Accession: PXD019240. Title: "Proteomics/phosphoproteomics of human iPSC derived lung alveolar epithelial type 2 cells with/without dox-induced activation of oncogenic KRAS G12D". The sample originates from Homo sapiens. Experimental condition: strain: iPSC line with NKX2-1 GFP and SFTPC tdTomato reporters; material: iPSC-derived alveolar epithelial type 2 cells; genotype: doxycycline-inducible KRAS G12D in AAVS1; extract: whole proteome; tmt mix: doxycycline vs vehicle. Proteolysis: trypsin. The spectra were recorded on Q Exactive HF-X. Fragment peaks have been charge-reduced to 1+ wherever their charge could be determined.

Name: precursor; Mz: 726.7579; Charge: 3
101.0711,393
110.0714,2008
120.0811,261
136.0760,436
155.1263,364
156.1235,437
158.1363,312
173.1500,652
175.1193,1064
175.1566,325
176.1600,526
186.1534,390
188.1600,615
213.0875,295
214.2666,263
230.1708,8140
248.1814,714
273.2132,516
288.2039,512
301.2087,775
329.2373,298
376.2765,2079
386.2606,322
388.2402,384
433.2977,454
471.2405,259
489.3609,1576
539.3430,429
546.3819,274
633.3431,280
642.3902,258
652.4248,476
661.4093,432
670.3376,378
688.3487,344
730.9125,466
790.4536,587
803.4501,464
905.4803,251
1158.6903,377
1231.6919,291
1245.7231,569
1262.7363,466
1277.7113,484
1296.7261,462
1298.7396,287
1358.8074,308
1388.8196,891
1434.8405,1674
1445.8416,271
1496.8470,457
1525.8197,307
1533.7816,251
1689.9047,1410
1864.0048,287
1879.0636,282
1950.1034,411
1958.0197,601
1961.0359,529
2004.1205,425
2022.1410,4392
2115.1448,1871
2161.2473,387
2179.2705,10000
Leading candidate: [+229.1629]-ASTSGLGIK[+229.1629]DEGDIK[+229.1629] - high
Elemental formula: C86[13C]12H167N20[15N]3O31
Precursor error: +0.3 ppm
Bond coverage: 10 of 14
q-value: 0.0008
Organism: Homo sapiens
Measured neutral mass: 2177.252 Da
Order not shown by the fragments: T3-G5, L6-G7, G12-D13
Labelled peaks: 230.17: whole tag | 273.21: a1 | 301.21: b1 | 376.28: y1 | 388.24: b2 | 489.36: y2 | 633.34: b5 | 661.41: y4 | 790.45: y5 | 803.45: b7 | 905.48: y6 | 1245.72: y7-17 | 1262.74: y7 | 1358.81: y8-17 | 1388.82: b10 | 1689.90: b13